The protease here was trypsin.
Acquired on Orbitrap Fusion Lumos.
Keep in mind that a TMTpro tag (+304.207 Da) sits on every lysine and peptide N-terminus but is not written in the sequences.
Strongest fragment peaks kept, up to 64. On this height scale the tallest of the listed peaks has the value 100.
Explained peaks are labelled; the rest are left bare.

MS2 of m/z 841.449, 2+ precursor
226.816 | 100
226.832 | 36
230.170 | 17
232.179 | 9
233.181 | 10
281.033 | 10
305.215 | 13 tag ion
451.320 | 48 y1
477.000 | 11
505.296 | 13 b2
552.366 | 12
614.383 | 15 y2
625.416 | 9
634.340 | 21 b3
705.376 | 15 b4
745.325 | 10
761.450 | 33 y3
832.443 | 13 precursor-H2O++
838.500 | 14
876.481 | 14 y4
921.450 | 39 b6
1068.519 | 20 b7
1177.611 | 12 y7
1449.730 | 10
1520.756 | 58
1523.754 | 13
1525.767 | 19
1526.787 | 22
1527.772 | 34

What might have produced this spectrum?
* AEEATDFYK	very high, 99%

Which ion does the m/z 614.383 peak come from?
m/z: 614.383 | Ion: y2 | Description: the last 2 residues (YK), charge 1+

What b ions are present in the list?
b2, b3, b4, b6 and b7.

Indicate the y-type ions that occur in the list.
y1, y2, y3, y4 and y7.

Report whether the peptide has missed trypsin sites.
Missed sites: 0.